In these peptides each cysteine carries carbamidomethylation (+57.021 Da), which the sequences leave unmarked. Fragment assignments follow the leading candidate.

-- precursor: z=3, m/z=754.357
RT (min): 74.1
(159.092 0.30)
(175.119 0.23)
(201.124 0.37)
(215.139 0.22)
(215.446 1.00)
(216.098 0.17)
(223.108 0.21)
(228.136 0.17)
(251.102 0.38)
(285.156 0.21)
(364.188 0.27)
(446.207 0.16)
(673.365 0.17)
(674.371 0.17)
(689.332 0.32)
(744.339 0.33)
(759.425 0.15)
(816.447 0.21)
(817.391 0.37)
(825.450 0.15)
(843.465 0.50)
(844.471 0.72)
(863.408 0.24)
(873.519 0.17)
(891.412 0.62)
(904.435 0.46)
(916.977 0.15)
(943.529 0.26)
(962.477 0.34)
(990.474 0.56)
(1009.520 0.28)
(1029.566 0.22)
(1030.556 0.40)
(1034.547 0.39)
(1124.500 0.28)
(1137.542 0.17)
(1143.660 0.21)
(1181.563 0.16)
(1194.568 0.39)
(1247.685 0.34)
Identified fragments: b7 891.41 | b8 990.47 | y9 904.44 | b10 1194.57 | y8 817.39 | y2-17 201.12 | a8 962.48 | b6 744.34 | y6 689.33 | W immonium 159.09 | y11 1124.50 | a7 863.41 | b9 1137.54 | int SGA 216.10 | b7^2+ 446.21
Top candidate: NFRPDNFVFGYSGAGNNWAK (90%)
Modifications: none
Calculated monoisotopic mass: 2260.0450 Da
Share of listed intensity explained: 41%
Cleavages seen: 8 of 19
Measured neutral mass: 2260.049 Da
Termini: one end was not made by the enzyme

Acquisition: The sample was digested using trypsin. Fragment spectra were generated by HCD and measured on Q Exactive HF-X.